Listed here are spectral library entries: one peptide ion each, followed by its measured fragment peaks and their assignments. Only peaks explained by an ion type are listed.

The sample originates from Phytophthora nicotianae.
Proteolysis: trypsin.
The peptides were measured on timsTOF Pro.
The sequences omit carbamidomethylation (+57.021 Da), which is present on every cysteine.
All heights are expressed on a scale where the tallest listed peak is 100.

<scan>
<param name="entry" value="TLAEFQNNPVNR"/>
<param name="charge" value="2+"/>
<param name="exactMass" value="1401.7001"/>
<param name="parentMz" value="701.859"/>
<mz>286.17 289.17 348.16 415.22 485.29 544.27 559.26 562.29 599.33 651.34 672.35 690.34 713.38 786.38 804.41 841.43 901.42 918.44 988.50 1097.53 1099.54 1114.56 1117.55 1188.58 1402.71</mz>
<I>2 2 1 5 20 1 2 6 13 4 2 4 20 3 4 30 3 7 26 2 2 2 14 38 100</I>
<assignment>"b3" "y2" "internal AEF" "b4" "y4" "b5-18" "y9(2+)" "b5" "y5" "y11(2+)" "b6-18" "b6" "y6" "b7-18" "b7" "y7" "b8-17" "b8" "y8" "b10-17" "y9-18" "b10" "y9" "y10" "parent"</assignment>
</scan>
Assignment confidence: 0.99

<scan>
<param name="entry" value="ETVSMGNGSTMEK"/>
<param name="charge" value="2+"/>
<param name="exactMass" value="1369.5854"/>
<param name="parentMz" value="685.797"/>
<mz>399.19 417.20 512.22 530.22 587.24 652.29 766.35 806.35 823.36 954.41 1024.42 1041.44 1078.41 1140.50</mz>
<I>6 3 6 5 4 11 13 11 100 46 4 73 3 29</I>
<assignment>"b4-18" "b4" "y10-18(2+)" "b5-18" "b6-18" "y6" "y7" "y8-17" "y8" "y9" "y10-17" "y10" "b11-17" "y11"</assignment>
</scan>
Assignment confidence: 0.99

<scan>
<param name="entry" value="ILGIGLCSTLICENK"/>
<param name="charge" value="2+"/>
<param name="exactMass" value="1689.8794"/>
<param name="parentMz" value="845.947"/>
<mz>341.22 539.39 550.23 567.39 758.39 776.41 780.90 897.48 915.51 964.48 1124.50 1237.60 1294.61 1577.83 1690.89</mz>
<I>4 4 10 5 2 5 3 5 2 8 16 8 3 8 100</I>
<assignment>"internal LGIG" "a6" "y4" "b6" "y6-18" "y6" "y14-17(2+)" "b9-18" "b9" "y8" "y9" "y10" "y11" "y14" "parent"</assignment>
</scan>
Assignment confidence: 0.99

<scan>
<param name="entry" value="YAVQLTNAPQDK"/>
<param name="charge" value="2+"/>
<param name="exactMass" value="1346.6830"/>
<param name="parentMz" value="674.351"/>
<mz>235.11 487.25 558.30 665.34 672.33 773.38 844.43 861.45 886.46 997.51 1014.52 1113.59</mz>
<I>7 27 33 6 22 100 7 27 61 26 23 20</I>
<assignment>"b2" "y4" "b5-17" "parent-18(2+)" "y6" "y7" "b8-17" "b8" "y8" "y9-17" "y9" "y10"</assignment>
</scan>
Assignment confidence: 0.99

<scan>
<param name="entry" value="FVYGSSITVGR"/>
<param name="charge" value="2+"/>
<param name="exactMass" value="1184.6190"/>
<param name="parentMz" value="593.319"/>
<mz>219.15 410.20 432.26 545.34 632.37 719.41 758.41 776.43 921.49 939.49 1038.57</mz>
<I>2 1 5 4 6 15 1 39 6 100 2</I>
<assignment>"a2" "b3" "y4" "y5" "y6" "y7" "y8-18" "y8" "y9-18" "y9" "y10"</assignment>
</scan>
Assignment confidence: 0.99

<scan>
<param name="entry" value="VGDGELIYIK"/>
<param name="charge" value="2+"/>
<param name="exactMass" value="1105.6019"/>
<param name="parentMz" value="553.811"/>
<mz>272.13 415.18 423.26 458.20 536.34 543.28 571.27 649.43 666.35 684.36 778.46 835.49 847.41 933.51 950.52 989.53 1007.55</mz>
<I>3 2 8 3 11 2 4 20 2 3 6 26 14 18 34 2 100</I>
<assignment>"b3" "internal DGEL" "y3" "b5" "y4" "a6" "b6" "y5" "b7-18" "b7" "y6" "y7" "b8" "y8-17" "y8" "y9-18" "y9"</assignment>
</scan>
Assignment confidence: 0.99